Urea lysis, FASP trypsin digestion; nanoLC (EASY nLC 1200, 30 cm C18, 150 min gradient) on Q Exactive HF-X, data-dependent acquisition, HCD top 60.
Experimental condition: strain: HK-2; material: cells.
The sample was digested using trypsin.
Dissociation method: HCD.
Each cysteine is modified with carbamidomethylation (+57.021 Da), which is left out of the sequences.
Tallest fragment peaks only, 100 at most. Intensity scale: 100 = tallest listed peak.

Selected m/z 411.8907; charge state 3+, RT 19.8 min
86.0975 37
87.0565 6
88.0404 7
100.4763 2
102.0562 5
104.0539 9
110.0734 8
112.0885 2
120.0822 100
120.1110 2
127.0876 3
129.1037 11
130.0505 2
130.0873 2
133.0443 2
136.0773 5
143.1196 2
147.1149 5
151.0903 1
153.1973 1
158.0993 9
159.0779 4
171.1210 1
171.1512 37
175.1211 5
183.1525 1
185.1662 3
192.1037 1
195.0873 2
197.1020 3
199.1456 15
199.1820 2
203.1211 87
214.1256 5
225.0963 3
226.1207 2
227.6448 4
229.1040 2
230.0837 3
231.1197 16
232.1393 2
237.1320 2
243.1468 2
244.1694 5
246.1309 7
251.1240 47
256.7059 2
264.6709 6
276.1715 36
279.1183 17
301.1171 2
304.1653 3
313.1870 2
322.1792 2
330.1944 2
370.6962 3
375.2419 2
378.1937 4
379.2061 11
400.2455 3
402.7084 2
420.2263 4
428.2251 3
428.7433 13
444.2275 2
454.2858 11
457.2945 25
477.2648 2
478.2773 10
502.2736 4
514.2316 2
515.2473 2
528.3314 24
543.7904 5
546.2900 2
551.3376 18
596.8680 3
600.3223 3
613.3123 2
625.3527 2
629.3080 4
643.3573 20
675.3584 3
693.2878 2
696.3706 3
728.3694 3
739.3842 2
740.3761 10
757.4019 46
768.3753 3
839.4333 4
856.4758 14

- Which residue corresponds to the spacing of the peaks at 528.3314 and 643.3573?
  Observed difference: 115.0259. Matching residue: aspartate (D). Residue mass: 115.0269.

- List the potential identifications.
  FMVVNDAGRPK
P(correct): 99%

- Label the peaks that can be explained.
  87.0565 (imm(N)) | 88.0404 (imm(D)) | 104.0539 (imm(M)) | 112.0885 (imm(R-NH3)) | 120.0822 (imm(F)) | 129.1037 (y1-H2O) | 130.0873 (y1-NH3) | 147.1149 (y1) | 171.1512 (VV-CO internal) | 199.1456 (VV internal) | 231.1197 (MV internal) | 244.1694 (y2) | 251.1240 (a2) | 264.6709 (y5++) | 279.1183 (b2) | 301.1171 (NDA internal) | 322.1792 (y6++) | 370.6962 (y7-NH3++) | 378.1937 (b3) | 379.2061 (y7++) | 420.2263 (y8-NH3++) | 428.7433 (y8++) | 457.2945 (y4) | 477.2648 (b4) | 478.2773 (y9++) | 528.3314 (y5) | 543.7904 (y10++) | 625.3527 (y6-H2O) | 643.3573 (y6) | 739.3842 (y7-H2O) | 740.3761 (y7-NH3) | 757.4019 (y7) | 839.4333 (y8-NH3) | 856.4758 (y8)